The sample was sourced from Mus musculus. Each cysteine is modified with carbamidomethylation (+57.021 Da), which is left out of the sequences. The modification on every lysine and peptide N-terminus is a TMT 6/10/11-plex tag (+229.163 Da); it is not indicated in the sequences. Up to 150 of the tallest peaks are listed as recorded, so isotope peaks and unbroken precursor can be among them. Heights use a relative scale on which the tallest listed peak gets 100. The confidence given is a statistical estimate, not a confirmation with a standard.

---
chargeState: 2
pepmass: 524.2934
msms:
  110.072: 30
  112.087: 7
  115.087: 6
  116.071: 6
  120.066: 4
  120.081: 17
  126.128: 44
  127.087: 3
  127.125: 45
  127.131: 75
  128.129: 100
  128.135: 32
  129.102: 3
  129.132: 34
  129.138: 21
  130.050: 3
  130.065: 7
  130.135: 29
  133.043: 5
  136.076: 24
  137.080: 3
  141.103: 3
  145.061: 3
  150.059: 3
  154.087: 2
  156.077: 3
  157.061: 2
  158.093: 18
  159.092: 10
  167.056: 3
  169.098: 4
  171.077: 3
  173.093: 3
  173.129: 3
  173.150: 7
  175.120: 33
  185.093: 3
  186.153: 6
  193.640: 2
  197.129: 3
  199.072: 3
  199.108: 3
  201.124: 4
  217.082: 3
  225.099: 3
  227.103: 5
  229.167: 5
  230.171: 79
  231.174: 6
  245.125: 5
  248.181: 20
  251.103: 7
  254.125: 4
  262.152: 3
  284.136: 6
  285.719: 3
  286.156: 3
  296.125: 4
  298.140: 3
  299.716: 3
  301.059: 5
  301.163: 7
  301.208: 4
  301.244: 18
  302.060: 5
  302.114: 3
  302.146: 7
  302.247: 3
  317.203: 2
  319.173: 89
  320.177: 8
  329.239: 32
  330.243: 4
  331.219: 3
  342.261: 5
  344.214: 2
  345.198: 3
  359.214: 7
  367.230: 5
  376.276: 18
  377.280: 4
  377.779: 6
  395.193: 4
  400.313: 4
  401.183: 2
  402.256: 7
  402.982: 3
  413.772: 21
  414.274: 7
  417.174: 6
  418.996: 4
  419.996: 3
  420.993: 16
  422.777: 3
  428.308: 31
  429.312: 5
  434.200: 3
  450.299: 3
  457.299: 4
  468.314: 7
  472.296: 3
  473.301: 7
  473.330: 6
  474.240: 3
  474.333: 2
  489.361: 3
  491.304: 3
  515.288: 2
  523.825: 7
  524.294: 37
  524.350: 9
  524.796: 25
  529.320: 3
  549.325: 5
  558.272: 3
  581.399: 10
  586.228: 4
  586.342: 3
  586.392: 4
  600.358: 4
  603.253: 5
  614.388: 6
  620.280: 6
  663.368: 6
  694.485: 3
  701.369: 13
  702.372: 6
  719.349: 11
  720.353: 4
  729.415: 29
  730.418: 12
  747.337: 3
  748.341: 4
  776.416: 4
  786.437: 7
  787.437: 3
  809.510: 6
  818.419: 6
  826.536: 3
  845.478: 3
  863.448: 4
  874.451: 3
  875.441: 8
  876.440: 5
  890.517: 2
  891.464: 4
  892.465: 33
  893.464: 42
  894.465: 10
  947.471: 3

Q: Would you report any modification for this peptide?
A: Yes, list deamidation on N4.

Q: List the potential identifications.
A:
1) VVWN(+0.98)GSR, 99%

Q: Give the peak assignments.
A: 175.120 (y1 +R), 262.152 (y2 +S), 319.173 (y3 +G), 434.200 (y4 +N(+0.98)), 620.280 (y5 +W), 719.349 (y6 +V), 329.239 (b1 +V), 428.308 (b2 +V), 614.388 (b3 +W), 729.415 (b4 +N(+0.98)), 786.437 (b5 +G), 158.093 (y1-NH3), 245.125 (y2-NH3), 301.163 (y3-H2O), 302.146 (y3-NH3), 417.174 (y4-NH3), 603.253 (y5-NH3), 301.244 (a1), 400.313 (a2), 586.392 (a3), 515.288 (precursor-H2O²⁺), 524.294 (precursor²⁺), 401.183 (internal VWN(+0.98)), 112.087 (imm R-NH3), 159.092 (imm W), 230.171 (whole tag), 126.128 (reporter ion), 127.125 (reporter ion), 127.131 (reporter ion), 128.129 (reporter ion), 128.135 (reporter ion), 129.132 (reporter ion), 129.138 (reporter ion), 130.135 (reporter ion), 231.174 (whole tag isotope), 320.177 (y3 isotope), 330.243 (b1 isotope), 429.312 (b2 isotope), 524.796 (precursor²⁺ isotope), 720.353 (y6 isotope), 730.418 (b4 isotope), 787.437 (b5 isotope)

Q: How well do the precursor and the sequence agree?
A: The mass error is +1.0 ppm, as the calculated m/z is 524.2929.

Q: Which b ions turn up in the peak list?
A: b1, b2, b3, b4 and b5.

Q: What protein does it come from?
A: Sodium channel regulatory subunit beta-1 (Scn1b, P97952), residues 90 to 96.